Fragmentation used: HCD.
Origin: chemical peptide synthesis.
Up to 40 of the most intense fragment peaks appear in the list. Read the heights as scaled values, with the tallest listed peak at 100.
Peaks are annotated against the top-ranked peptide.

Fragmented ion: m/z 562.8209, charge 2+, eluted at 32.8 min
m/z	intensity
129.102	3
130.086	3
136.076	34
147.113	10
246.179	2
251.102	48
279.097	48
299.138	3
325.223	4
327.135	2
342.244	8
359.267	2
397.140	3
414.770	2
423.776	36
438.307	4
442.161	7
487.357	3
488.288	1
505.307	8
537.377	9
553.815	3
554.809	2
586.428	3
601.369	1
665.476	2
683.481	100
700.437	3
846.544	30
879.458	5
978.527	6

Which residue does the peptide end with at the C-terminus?
Lysine, K.

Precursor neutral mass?
1123.627 Da [(m/z − 1.00728) × 2].

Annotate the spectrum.
129.102 is y(1)-H2O+, 130.086 is y(1)-NH3+, 136.076 is imm Y, 147.113 is y(1)+, 246.179 is y(2)+, 251.102 is a(2)+, 279.097 is b(2)+, 299.138 is internal YY-CO, 325.223 is internal PVK, 327.135 is internal YY, 342.244 is y(6)++, 359.267 is y(3)+, 423.776 is y(7)++, 438.307 is internal PVKL, 442.161 is b(3)+, 487.357 is y(4)+, 488.288 is internal YPVK, 505.307 is y(8)++, 537.377 is internal PVKLV, 553.815 is p-H2O++, 586.428 is y(5)+, 683.481 is y(6)+, 846.544 is y(7)+, 879.458 is b(7)+, 978.527 is b(8)+

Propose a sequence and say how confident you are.
DYYPVKLVK 99%

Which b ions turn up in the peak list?
b2, b3, b7 and b8.

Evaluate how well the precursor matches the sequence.
Referenced to the computed m/z of 562.8211, the error is -0.4 ppm.